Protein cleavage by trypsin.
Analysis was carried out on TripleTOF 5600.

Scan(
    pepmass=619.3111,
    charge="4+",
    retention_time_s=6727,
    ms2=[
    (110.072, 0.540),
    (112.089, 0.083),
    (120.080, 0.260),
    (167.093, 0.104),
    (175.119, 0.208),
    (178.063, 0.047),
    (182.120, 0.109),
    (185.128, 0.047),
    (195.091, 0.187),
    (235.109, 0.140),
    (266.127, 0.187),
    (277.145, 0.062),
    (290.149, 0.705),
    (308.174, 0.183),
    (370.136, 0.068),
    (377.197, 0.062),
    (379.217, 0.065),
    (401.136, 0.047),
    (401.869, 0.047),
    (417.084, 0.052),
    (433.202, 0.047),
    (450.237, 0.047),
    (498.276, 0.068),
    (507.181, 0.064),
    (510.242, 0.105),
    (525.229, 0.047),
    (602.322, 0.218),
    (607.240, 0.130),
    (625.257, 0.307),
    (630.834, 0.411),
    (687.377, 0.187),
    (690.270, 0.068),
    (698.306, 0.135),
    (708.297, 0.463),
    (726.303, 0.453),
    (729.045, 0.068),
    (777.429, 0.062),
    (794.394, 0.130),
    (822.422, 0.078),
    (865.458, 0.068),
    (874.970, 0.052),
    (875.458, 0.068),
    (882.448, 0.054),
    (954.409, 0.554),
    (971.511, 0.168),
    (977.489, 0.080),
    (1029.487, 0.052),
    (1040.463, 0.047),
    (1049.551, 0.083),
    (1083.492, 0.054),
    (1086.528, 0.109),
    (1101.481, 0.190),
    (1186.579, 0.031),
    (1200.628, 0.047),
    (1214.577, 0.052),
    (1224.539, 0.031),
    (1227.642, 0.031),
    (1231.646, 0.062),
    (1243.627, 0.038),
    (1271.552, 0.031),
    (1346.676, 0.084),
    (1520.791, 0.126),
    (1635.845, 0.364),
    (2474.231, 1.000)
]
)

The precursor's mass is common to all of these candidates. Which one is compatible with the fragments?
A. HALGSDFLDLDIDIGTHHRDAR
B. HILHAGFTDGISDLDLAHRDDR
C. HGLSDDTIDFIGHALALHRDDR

Best fit: C
The number of matched b and y ions is 1 for A, 4 for B and 18 for C.

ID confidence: 99%
Fragment assignments: 110.072 = imm H; 112.089 = imm R-NH3; 120.080 = imm F; 167.093 = a2; 175.119 = y1; 185.128 = AL internal; 195.091 = b2; 266.127 = GHA internal; 290.149 = y2; 308.174 = b3; 377.197 = b4-H2O; 498.276 = y8++; 602.322 = y10++; 607.240 = b6-H2O; 625.257 = b6; 630.834 = y11++; 687.377 = y12++; 708.297 = b7-H2O; 726.303 = b7; 729.045 = b20+++; 794.394 = y6-NH3; 874.970 = y15++; 882.448 = y7; 954.409 = b9; 1049.551 = y9-NH3; 1083.492 = b10-H2O; 1101.481 = b10; 1186.579 = a11; 1214.577 = b11; 1243.627 = y11-NH3; 1520.791 = y13; 1635.845 = y14; 2474.231 = precursor